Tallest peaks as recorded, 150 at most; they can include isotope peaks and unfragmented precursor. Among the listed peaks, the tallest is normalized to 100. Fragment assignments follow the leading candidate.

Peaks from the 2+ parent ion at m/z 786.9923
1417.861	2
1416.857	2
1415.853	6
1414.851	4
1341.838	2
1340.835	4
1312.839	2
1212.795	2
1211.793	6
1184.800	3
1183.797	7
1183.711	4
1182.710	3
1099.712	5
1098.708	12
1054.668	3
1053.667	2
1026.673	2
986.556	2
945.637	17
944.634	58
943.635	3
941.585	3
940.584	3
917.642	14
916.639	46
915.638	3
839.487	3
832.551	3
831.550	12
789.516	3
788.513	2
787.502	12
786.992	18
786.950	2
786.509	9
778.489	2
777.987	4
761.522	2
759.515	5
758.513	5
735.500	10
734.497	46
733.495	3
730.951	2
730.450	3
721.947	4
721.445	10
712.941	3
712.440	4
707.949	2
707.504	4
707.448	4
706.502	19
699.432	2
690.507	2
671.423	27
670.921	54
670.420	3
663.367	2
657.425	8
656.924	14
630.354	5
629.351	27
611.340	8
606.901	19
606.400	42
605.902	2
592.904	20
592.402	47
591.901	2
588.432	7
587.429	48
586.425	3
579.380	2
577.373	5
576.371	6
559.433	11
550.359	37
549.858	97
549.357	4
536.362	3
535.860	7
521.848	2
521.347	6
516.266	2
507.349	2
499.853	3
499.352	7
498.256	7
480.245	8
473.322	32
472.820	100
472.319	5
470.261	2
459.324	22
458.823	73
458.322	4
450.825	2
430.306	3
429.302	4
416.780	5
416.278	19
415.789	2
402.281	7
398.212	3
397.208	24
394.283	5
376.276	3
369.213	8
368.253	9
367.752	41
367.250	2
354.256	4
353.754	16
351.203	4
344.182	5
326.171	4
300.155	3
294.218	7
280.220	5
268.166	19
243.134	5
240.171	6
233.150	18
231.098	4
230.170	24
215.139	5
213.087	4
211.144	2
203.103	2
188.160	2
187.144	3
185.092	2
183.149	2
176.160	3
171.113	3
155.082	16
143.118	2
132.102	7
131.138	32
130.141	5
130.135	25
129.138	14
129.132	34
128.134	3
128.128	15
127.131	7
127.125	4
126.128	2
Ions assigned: y1 132.10, y2 233.15, y6 629.35, y8 839.49, y9 986.56, b1 587.43, b2 734.50, b3 831.55, b4 944.63, b5^2 521.35, b6 1098.71, b6^2 549.86, b7 1211.79, b7^2 606.40, b8 1340.84, b8^2 670.92, b9^2 721.45, y2-H2O 215.14, y3-H2O 344.18, y6-H2O 611.34, b9-H2O^2 712.44, a1 559.43, a2 706.50, a4 916.64, a7 1183.80, a8 1312.84, parent-H2O^2 777.99, parent^2 786.99, internal-GL-CO 143.12, internal-PG 155.08, internal-GL 171.11, internal-PL-CO 183.15, internal-ET-CO 203.10, internal-PL 211.14, internal-ET-H2O 213.09, internal-ET 231.10, internal-LE 243.13, internal-LPG 268.17, internal-GLE 300.16, internal-PGLE 397.21, internal-PGLET 498.26, whole tag 230.17, reporter 126.13, reporter 127.13, reporter 127.13, reporter 128.13, reporter 128.13, reporter 129.13, reporter 129.14, reporter 130.14, reporter 130.14, reporter 131.14, internal-PGLE M+1 398.21, b5^2 M+1 521.85, b6^2 M+1 550.36, b1 M+1 588.43, b7^2 M+1 606.90, y6 M+1 630.35, b8^2 M+1 671.42, a2 M+1 707.50, b9-H2O^2 M+1 712.94, b9^2 M+1 721.95, b2 M+1 735.50, parent-H2O^2 M+1 778.49, b3 M+1 832.55, a4 M+1 917.64, b4 M+1 945.64, b6 M+1 1099.71, a7 M+1 1184.80, b7 M+1 1212.80, b8 M+1 1341.84
Interpretation: [TMT6plex]-K[TMT6plex]FPLPGLETL, 99%
PTMs: a TMT 6/10/11-plex tag on the N-terminus and a TMT 6/10/11-plex tag on K1; Monoisotopic mass: 1571.9693 Da; Error: +0.5 ppm; Matched intensity: 61%; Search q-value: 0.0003; Organism: Drosophila melanogaster

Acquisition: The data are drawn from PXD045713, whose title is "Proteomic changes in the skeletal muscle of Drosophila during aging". The biological material was derived from Drosophila melanogaster. Sample conditions: run type: fraction series; strain: w1118; material: thorax (skeletal muscle), male; mixed conditions: age 1 week and 8 weeks; fraction: 13. Peptides were generated by digestion with trypsin. The mass spectrometer used was Orbitrap Fusion, with HCD as the fragmentation method.